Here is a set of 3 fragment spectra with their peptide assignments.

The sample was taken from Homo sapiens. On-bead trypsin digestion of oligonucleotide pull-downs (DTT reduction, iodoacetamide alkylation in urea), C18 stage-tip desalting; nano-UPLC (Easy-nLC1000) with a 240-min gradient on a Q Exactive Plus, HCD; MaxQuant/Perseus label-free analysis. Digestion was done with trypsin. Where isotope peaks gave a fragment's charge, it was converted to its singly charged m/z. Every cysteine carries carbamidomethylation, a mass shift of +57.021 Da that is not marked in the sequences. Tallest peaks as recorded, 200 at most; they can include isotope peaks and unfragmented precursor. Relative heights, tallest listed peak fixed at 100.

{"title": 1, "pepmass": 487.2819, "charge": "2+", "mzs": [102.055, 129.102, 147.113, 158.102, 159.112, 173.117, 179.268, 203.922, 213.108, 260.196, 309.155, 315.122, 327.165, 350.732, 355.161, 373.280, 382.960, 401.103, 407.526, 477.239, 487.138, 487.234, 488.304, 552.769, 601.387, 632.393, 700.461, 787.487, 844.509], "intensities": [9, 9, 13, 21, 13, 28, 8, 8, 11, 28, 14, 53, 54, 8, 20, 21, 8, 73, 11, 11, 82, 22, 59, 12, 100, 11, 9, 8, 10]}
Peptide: EGSVLDILK
How sure: 99%
Calculated mass: 972.5492 Da
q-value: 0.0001
Taxon: Homo sapiens
Peak annotations:
a1+: 102.055
y1-H2O+: 129.102
y1+: 147.113
y2+: 260.196
y6++: 350.732
b4-H2O+: 355.161
y3+: 373.280
y5+: 601.387
y6+: 700.461
y7+: 787.487
y8+: 844.509

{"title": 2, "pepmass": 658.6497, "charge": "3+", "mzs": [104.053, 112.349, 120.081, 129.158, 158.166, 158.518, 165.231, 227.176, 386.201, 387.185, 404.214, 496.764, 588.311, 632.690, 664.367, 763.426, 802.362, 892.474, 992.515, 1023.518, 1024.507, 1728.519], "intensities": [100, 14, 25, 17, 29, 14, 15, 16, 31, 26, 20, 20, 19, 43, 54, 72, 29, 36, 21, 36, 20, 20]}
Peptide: QAFTPSSTMMEVFLQEK
How sure: 90%
Calculated mass: 1972.9274 Da
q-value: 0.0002
Taxon: Homo sapiens
Peak annotations:
imm. M: 104.053
imm. F: 120.081
y3-H2O+: 386.201
y3-NH3+: 387.185
y3+: 404.214
y5+: 664.367
y7+: 892.474
y8+: 1023.518

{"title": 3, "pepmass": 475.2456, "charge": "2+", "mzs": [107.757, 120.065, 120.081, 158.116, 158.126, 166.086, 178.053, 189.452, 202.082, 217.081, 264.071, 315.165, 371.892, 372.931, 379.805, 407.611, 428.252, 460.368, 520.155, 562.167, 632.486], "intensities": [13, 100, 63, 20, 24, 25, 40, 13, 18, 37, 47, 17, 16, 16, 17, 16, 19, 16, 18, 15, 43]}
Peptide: NSLLSLSDT
How sure: 99%
Calculated mass: 948.4764 Da
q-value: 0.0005
Taxon: Homo sapiens
Peak annotations:
y1+: 120.065
b2+: 202.082
y2-H2O+: 217.081
b3+: 315.165
b4+: 428.252